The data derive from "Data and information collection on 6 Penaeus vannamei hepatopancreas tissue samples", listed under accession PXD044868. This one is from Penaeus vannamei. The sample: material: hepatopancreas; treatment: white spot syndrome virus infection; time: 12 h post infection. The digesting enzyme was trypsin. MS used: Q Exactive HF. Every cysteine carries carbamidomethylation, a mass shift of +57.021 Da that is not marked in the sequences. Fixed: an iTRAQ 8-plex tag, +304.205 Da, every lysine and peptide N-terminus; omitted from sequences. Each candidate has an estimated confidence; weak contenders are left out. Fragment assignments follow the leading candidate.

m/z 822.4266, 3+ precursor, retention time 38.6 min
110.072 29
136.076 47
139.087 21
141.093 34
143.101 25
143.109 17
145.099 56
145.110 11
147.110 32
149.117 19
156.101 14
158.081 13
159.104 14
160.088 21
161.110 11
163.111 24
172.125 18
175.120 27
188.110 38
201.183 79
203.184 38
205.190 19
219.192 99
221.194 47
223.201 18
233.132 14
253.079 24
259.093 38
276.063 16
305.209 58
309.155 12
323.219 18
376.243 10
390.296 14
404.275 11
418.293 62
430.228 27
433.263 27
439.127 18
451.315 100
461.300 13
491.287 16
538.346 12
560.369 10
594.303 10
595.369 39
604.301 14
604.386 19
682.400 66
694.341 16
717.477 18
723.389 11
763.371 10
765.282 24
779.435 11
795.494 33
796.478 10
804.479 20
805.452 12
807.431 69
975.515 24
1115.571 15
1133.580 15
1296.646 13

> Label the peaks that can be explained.
136.076	imm Y
305.209	cleaved tag
433.263	b1
439.127	internal-YCD
451.315	y1
538.346	y2
595.369	y3
682.400	y4
694.341	b3
779.435	a4
795.494	y5
807.431	b4
975.515	b6
1115.571	b8-H2O
1133.580	b8
1296.646	b9

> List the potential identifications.
QTCLPAGTYCDVISGSK - 0.99

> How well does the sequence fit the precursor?
The expected m/z is 822.4257, making the error +1.1 ppm.